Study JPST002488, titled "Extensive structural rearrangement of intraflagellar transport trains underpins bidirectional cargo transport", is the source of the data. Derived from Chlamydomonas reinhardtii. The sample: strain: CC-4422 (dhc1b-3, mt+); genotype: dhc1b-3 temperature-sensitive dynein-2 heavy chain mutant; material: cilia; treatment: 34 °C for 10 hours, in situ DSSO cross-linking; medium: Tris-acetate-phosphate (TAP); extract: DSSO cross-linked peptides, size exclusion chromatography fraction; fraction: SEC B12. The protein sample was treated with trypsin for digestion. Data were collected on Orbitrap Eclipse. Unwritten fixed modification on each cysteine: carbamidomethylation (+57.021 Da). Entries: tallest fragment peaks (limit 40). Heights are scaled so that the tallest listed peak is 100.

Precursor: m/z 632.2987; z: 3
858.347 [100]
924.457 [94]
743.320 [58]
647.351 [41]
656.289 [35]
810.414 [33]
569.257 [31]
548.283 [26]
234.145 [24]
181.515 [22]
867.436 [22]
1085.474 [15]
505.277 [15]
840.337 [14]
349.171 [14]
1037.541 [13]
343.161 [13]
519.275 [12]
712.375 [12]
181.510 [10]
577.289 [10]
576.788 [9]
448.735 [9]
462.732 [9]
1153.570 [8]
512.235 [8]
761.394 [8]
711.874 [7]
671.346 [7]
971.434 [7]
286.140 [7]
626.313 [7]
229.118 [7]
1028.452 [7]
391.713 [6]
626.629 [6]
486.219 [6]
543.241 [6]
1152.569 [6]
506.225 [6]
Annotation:
ion	m/z
y2 +SK	234.145
y3 +D	349.171
y4 +Y	512.235
y5 +G	569.257
y6 +S	656.289
y7 +S	743.320
y8 +D	858.347
y9 +L	971.434
y9^2	486.219
y10 +G	1028.452
y11 +G	1085.474
y11^2	543.241
b4	548.283
b5 +V	647.351
b6 +Y	810.414
b7 +G	867.436
b8 +G	924.457
b8^2	462.732
b9 +L	1037.541
b9^2	519.275
b10 +D	1152.569
b10^2	576.788
y8-H2O	840.337
prec-NH3^3	626.629
LD internal	229.118
GLD internal	286.140
GGLD internal	343.161
b10^2+i	577.289
b10+i	1153.570
Interpretation: YRLDVYGGLDSSGYDSK (0.99)
PTMs: none
Intensity explained: 86%
Backbone bonds with an ion: 12 of 16
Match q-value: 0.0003
Protein: Peptidase C1A papain C-terminal domain-containing protein (CHLRE_08g358522v5, A8JID7)
Precursor neutral mass: 1893.874 Da
Stretches of unproven order: Y1-D4, S16-K17